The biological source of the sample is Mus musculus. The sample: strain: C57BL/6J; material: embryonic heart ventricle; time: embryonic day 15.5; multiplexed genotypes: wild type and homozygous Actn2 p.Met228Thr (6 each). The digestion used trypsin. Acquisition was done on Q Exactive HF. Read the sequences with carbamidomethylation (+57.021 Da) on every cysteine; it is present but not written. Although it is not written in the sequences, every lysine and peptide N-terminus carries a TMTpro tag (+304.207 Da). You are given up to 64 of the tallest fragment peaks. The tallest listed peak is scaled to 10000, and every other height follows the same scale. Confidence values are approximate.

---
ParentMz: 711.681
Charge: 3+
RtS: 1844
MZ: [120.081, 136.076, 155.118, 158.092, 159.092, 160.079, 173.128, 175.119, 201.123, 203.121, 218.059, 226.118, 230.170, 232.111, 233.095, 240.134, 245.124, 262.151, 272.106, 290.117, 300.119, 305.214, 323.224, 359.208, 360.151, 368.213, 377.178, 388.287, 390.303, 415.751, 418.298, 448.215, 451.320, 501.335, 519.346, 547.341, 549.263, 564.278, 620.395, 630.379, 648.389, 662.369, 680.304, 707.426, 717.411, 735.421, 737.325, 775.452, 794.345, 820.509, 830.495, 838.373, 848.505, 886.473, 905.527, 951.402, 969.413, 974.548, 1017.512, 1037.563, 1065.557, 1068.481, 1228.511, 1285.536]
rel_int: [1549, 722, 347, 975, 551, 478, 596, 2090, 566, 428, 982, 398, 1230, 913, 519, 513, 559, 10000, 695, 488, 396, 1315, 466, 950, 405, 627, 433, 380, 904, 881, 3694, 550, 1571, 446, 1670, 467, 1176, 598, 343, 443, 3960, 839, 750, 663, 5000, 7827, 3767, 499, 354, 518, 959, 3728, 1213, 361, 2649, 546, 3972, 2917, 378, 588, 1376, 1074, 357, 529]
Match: ITESIGCVMTGMTADSR
Assignment confidence: 99%
Modifications: only the fixed ones; Molecular formula: C80[13C]7H150N22[15N]2O31S3; Calculated monoisotopic mass: 2132.0237 Da; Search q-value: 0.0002; From protein: Proteasome subunit alpha type-6 (Psma6, Q9QUM9); Measured neutral mass: 2132.021 Da; Residues whose order the peaks leave open: none
Peak assignments:
262.151	y2
735.421	b4
717.411	b4-H2O
969.413	y9
648.389	b3
737.325	y7
838.373	y8
418.298	b1
905.527	b6
175.119	y1
519.346	b2
1065.557	b7
305.214	cleaved tag
848.505	b5
549.263	y5
1068.481	y10
218.059	internal GC
158.092	y1-NH3
830.495	b5-H2O
390.303	a1
680.304	y6
272.106	internal MTG-H2O
707.426	a4
173.128	internal SI-CO
1037.563	a7
201.123	internal SI
245.124	y2-NH3
448.215	y4
951.402	y9-H2O
1285.536	y12
233.095	internal MT
820.509	a5
290.117	internal MTG
501.335	b2-H2O
630.379	b3-H2O
377.178	y3
360.151	y3-NH3
1228.511	y11
620.395	a3